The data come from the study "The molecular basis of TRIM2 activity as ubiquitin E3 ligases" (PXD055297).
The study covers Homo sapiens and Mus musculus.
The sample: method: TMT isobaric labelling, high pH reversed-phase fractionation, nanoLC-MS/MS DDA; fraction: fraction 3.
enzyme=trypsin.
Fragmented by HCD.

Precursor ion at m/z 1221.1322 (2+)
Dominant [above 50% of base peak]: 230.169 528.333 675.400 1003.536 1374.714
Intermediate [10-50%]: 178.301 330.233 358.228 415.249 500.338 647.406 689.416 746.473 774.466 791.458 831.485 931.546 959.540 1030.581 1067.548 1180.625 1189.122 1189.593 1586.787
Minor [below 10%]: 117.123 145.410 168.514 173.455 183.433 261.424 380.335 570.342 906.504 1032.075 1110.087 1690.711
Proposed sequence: (tmt)-GAGLFVGQAGTADPDK(tmt)FQGM(ox)
Match probability: 98%
Modifications: a TMT 6/10/11-plex tag on the N-terminus, a TMT 6/10/11-plex tag on K16 and oxidation on M20; Formula: C102[13C]8H171N25[15N]2O33S; Bonds covered: 11 of 19; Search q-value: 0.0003; Taxon: Mus musculus; Precursor neutral mass: 2440.250 Da; Specificity: one end was not made by the enzyme
Fragment ions:
230.169,whole tag
330.233,a2
358.228,b2
415.249,b3
500.338,a4
528.333,b4
570.342,internal-PDK(tmt)
647.406,a5
675.400,b5
746.473,a6
774.466,b6
791.458,y5-CH4SO
831.485,b7
931.546,a8
959.540,b8
1003.536,y7-CH4SO
1030.581,b9
1067.548,y7
1110.087,b18(2+)
1189.122,precursor-CH4SO(2+)
1189.593,y9-CH4SO
1374.714,b13
1586.787,b15